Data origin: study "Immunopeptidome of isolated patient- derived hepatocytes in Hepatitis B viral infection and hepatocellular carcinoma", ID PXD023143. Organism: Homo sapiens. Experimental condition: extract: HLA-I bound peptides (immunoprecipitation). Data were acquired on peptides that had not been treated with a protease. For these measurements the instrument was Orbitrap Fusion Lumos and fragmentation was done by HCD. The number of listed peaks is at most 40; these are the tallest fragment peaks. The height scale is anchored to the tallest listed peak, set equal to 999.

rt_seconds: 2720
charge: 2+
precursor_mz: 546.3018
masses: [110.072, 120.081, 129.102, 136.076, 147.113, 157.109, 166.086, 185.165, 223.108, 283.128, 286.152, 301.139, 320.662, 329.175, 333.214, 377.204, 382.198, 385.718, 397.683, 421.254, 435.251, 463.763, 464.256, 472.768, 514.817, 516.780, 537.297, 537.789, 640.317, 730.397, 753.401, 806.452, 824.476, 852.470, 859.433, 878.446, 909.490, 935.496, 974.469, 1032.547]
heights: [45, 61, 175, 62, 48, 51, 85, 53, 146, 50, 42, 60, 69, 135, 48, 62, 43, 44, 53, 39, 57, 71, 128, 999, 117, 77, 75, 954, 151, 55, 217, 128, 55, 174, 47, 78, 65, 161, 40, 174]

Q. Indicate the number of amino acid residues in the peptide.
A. The peptide is 9 residues long.

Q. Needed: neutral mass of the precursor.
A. In daltons, 1090.589, from (m/z − 1.00728) × 2.

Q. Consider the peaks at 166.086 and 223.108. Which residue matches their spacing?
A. The residue mass of glycine (G) is 57.021, which matches the gap of 57.022.

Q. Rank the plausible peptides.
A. RESQRLVGF
Confidence: very high, 99%

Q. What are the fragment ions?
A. F immonium (120.081), y1 (166.086), y2 (223.108), b2 (286.152), b5-NH3++ (320.662), b5++ (329.175), b6-NH3++ (377.204), b6++ (385.718), b7++ (435.251), b8++ (463.763), precursor-H2O++ (537.297), precursor-NH3++ (537.789), b5-NH3 (640.317), b6-NH3 (753.401), y7 (806.452), b7-NH3 (852.470), b8-NH3 (909.490), y8 (935.496)

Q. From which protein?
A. H(+)/Cl(-) exchange transporter 5 (CLCN5, P51795), residues 696 to 704.

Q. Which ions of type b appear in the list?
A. b2, b5, b6, b7 and b8.